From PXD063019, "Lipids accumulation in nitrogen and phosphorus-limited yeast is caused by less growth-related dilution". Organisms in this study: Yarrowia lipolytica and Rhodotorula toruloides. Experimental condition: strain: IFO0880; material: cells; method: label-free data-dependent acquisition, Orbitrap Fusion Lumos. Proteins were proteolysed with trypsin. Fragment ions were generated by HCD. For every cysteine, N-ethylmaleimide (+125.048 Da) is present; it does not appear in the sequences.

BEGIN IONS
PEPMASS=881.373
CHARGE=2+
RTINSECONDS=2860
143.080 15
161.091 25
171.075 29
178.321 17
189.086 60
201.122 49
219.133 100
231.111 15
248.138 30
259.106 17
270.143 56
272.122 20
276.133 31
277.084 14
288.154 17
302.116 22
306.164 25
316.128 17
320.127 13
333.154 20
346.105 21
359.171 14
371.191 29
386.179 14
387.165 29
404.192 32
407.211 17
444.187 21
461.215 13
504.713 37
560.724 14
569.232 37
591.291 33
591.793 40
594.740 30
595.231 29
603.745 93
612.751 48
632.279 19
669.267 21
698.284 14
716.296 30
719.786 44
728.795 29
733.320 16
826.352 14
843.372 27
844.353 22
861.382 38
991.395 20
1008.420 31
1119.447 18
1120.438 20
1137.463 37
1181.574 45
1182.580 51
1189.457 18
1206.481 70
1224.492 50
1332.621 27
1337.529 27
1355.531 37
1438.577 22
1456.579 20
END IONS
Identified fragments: y(2) at 219.133; b(12)-H2O at 1206.481; int. TS at 189.086; b(12) at 1224.492; y(2)-H2O at 201.122; b(9) at 861.382; b(11) at 1137.463; b(13) at 1355.531; b(4) at 404.192; b(10) at 1008.420; b(2) at 276.133; b(8)-NH3 at 716.296; a(2) at 248.138; int. TS-H2O at 171.075; b(4)-NH3 at 387.165; b(13)-H2O at 1337.529; b(9)-H2O at 843.372; int. TS-CO at 161.091; y(3) at 306.164; b(14)-H2O at 1438.577; int. SMT-H2O at 302.116; b(9)-NH3 at 844.353; b(5)-NH3 at 444.187; b(3) at 333.154; b(10)-NH3 at 991.395; b(14) at 1456.579; b(11)-NH3 at 1120.438; b(7) at 632.279; b(11)-H2O at 1119.447; b(3)-NH3 at 316.128; b(2)-NH3 at 259.106; y(4) at 407.211; y(3)-H2O at 288.154; b(8) at 733.320; int. M(ox)E at 277.084; b(4)-H2O at 386.179; int. SMT at 320.127; b(5) at 461.215
Ranked matches:
#1 QFGAGGNTQM(ox)ESMTSTV (prob. 99%)
Mods: oxidation on M10
Matched intensity: 58%
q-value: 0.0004
Precursor neutral mass: 1760.731 Da
Order not fixed by the main ion series: Q1-F2, G6-N7, T16-V17